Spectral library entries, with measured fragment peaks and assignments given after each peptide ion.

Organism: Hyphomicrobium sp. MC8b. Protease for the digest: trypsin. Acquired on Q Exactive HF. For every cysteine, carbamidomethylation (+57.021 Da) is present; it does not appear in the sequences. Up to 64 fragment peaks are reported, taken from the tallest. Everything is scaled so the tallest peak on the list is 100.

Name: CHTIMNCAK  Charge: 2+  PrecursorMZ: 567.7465
84.081 31 imm(K-NH3)
86.097 17 imm(L/I)
87.056 7 imm(N)
104.053 8 imm(M)
110.072 68 imm(H)
129.102 60 y1-H2O
130.087 31 y1-NH3
133.043 28 a1
147.113 31 y1
173.128 69
175.120 21
201.123 7 y2-NH3
207.088 10
218.150 11 y2
225.081 7
246.091 9 int(MN)
253.075 37
260.197 9
270.103 9 a2
281.071 53
298.097 100 b2
309.057 9
378.181 19 y3
381.136 9 b3-H2O
399.145 11 b3
475.197 7 y4-NH3
478.728 18 y8-H2O++
492.224 11 y4
559.820 18
623.265 32 y5
632.348 8
634.341 8
643.273 7 b5
736.350 17 y6
837.392 29 y7
932.518 19
How sure: 0.99

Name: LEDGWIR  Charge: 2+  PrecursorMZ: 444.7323
70.066 11
72.081 6
73.047 5
84.045 1 imm(E-H2O)
86.097 100 imm(L/I)
91.058 4
102.055 9 imm(E)
110.072 4
116.071 1
120.081 3
129.102 3
142.110 2
147.113 2
149.045 4
152.107 1
153.102 1
156.113 2
158.093 3 y1-NH3
159.091 13 imm(W)
167.055 6
173.128 5
175.119 18 y1
183.149 1
187.144 1
197.129 2
209.104 1
212.377 1
212.401 3
215.139 24 a2
216.114 1 int(GW-CO)
225.043 1
229.101 3
243.134 5 b2
244.108 4 int(GW)
271.176 8 y2-NH3
272.176 1
286.151 2
288.202 5 y2
341.020 3
342.997 2
359.028 24
359.132 4 int(DGW)
442.170 2
531.303 25 y4
629.309 1 y5-NH3
646.330 19 y5
757.356 2 y6-H2O
775.373 6 y6
How sure: 0.99

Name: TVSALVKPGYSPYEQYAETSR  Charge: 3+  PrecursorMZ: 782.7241
173.128 100 a2
175.118 6 y1
185.128 11 int(AL)
201.123 25 b2
212.971 3
226.154 3 int(KP)
227.138 8
228.171 10 int(VK)
233.128 9 int(PY-CO)
254.150 7 int(SAL-H2O)
258.146 10 int(VSA)
261.123 5 int(PY)
270.143 6 b3-H2O
272.160 47 int(SAL)
276.156 6
288.155 5 b3
294.181 6
318.145 5 int(PGY)
341.181 9 b4-H2O
343.233 6
363.198 9 y3
371.228 7 int(VSAL)
387.165 3
405.176 8 int(PGYS)
446.236 3 int(KPGY)
454.266 8 b5-H2O
492.240 7 y4
503.283 5
533.274 10
563.279 23 y5
726.342 22 y6
824.366 3 y14++
837.371 6 y7-NH3
842.505 5
854.399 20 y7
888.411 7 y15++
901.504 6
903.492 3
922.406 5
924.397 3
983.448 17 y8
984.439 9
1016.537 3
1061.570 14
1062.557 8
1071.462 3
1129.607 8
1146.484 11
1147.512 5
1174.644 5
1243.561 23 y10
1288.678 8
1292.674 3
1330.588 11 y11
1379.707 7
1380.704 8
1389.716 3
1417.710 6
1435.718 5
1493.654 3 y12
1550.647 5
1630.712 3 y14-NH3
1647.729 56 y14
1775.822 5 y15
How sure: 0.99

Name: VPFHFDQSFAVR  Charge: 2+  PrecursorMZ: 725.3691
110.071 89 imm(H)
119.049 3
120.081 22 imm(F)
129.102 32
130.087 8
136.076 43
136.087 3
138.066 8
143.118 3 int(AV-CO)
147.113 9
158.092 3 y1-NH3
164.118 10
166.060 3
169.133 23 a2
171.113 5 int(AV)
171.149 2
175.119 34 y1
181.109 5
183.149 8
185.164 4
197.128 20 b2
201.124 3
207.113 9
209.104 15
211.145 3
217.134 13 int(PF-CO)
226.118 2
228.135 3
244.130 4
245.130 3 int(PF)
257.138 20 int(FH-CO)
268.107 3
285.134 36 int(FH)
326.185 8 b3-H2O
345.220 3
358.208 11
382.186 12 int(PFH)
400.159 4 int(HFD)
453.261 3 a4
481.255 2 b4
492.293 3 y4
501.254 3
545.252 3
553.773 57 y9++
558.768 4
579.325 13 y5
600.328 3
609.787 4
627.306 4 y10++
632.296 4
644.291 3
675.834 12 y11++
676.343 14
689.378 3 y6-H2O
690.359 11 y6-NH3
707.384 50 y6
805.386 3 y7-NH3
822.411 54 y7
830.415 3
969.478 100 y8
1106.536 34 y9
1253.612 28 y10
1254.596 15
1350.663 4 y11
How sure: 0.99

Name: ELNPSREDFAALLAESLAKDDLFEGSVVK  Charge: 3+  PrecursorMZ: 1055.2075
246.181 26 y2
260.108 11
285.156 21
290.146 22
303.177 100
339.168 13 b3-H2O
418.205 18
489.304 24 y5
580.274 19 b10++
606.785 12 b11-H2O++
607.282 14 b11-NH3++
609.267 11
615.792 53 b11++
618.345 11 y6
672.333 43 b12++
678.352 12
728.877 20 b13++
764.383 13 b14++
765.411 24 y7
809.394 14
827.392 23
878.497 15 y8
937.457 12
941.425 23 b8
942.446 13
978.508 16
979.508 17
993.519 15 y9
1038.498 22
1090.539 10 y10-H2O
1108.547 39 y10
1143.568 16 b21++
1159.538 18 b10
1166.563 75
1191.607 14 b22-NH3++
1192.615 16
1200.603 11
1202.571 14
1212.562 12 b11-H2O
1230.576 89 b11
1236.645 39 y11
1279.649 29
1307.682 52 y12
1315.664 16 a12
1325.665 11 b12-H2O
1343.658 76 b12
1377.664 13
1378.687 20
1392.714 14
1393.728 15
1394.717 16
1420.766 15 y13
1428.752 11 a13
1456.730 35 b13
1499.760 11
1507.774 33 y14
1508.757 28
1527.783 26 b14
1636.850 24 y15
1656.838 25 b15
1707.884 16 y16
1856.930 13 b17
1927.977 17 b18
1928.953 12
How sure: 0.99

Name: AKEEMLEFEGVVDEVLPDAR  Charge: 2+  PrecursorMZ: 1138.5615
158.091 2 y1-NH3
175.119 13 y1
200.140 13 b2
212.522 4
212.544 3
217.134 2
240.132 3
243.134 2 int(LE)
246.156 100 y2
259.091 8 int(EE)
268.129 3 int(EGV-H2O)
286.138 6 int(EGV)
311.171 8 b3-H2O
317.217 2
329.184 9 b3
372.120 5 int(EEM-H2O)
374.174 5 int(EML)
390.134 11 int(EEM)
415.182 6
440.213 5 b4-H2O
441.207 7 y4-NH3
458.234 38 y4
459.232 5
485.202 4
503.218 5 int(EEML)
513.263 3
518.228 2 int(KEEM)
546.222 2
569.254 2
571.319 17 y5
589.262 7 b5
670.388 9 y6
674.348 3
684.341 2 b6-H2O
702.350 9 b6
730.371 3
799.432 29 y7
813.377 2 b7-H2O
831.391 9 b7
914.455 16 y8
960.445 2 b8-H2O
978.452 9 b8
983.431 3
1013.529 27 y9
1107.495 7 b9
1108.513 2
1112.582 6 y10
1164.516 2 b10
1169.614 51 y11
1263.589 5 b11
1280.634 7 y12-H2O
1298.657 29 y12
1300.629 3
1362.633 2
1445.724 49 y13
1447.750 9
1556.737 8 y14-H2O
1574.779 36 y14
1687.850 25 y15
1818.871 11 b16
1947.946 3 y17
1948.916 6
2076.929 2
2077.980 3
How sure: 0.99